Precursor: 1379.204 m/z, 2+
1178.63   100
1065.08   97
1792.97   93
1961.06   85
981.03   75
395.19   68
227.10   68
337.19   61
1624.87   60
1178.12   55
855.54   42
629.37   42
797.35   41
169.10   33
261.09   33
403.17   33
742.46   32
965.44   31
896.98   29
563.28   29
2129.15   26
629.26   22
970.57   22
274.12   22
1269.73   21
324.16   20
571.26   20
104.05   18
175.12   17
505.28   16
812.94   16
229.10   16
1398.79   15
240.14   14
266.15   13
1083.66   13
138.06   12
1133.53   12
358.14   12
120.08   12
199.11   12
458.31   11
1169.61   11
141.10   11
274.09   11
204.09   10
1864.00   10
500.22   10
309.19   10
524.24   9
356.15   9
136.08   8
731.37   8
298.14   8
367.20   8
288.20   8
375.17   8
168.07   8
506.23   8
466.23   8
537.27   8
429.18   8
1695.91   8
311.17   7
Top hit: AAMEPEPAPAPAPEEWLDILGNGLLR, probability 99%
Modifications: none; Elemental formula: C124H193N31O38S; Calculated mass: 2756.3844 Da; Cleavages seen: 19 of 25; Protein match: Peptidyl-prolyl cis-trans isomerase FKBP8 (FKBP8, Q14318); Protein positions: 78-103; Measured neutral mass: 2756.393 Da
Peak annotations: 104.05 imm M; 141.10 internal PA-CO; 169.10 internal PA; 175.12 y1; 199.11 internal EP-CO; 227.10 internal EP; 240.14 internal APA; 261.09 internal ME; 266.15 internal PAP; 274.12 b3; 288.20 y2; 298.14 internal EPA; 324.16 internal PEP; 337.19 internal PAPA; 356.15 internal EPE; 358.14 internal MEP; 375.17 a4; 395.19 internal PEPA; 403.17 b4; 429.18 internal AMEP; 458.31 y4; 500.22 b5; 505.28 internal PAPAPA; 524.24 internal PAPEE; 563.28 internal PEPAPA; 629.26 b6; 629.37 y6; 742.46 y7; 797.35 b8; 812.94 y14++; 855.54 y8; 896.98 y16++; 965.44 b10; 970.57 y9; 981.03 y18++; 1065.08 y20++; 1083.66 y10; 1133.53 b12; 1169.61 y22-NH3++; 1178.12 y22++; 1178.63 y22++ isotope; 1269.73 y11; 1398.79 y12; 1624.87 y14; 1695.91 y15; 1792.97 y16; 1864.00 y17; 1961.06 y18; 2129.15 y20

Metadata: Sample origin: Homo sapiens. The sample: material: bladder tissue; method: LC-MS/MS, Q Exactive HF. Ion dissociation was performed by HCD.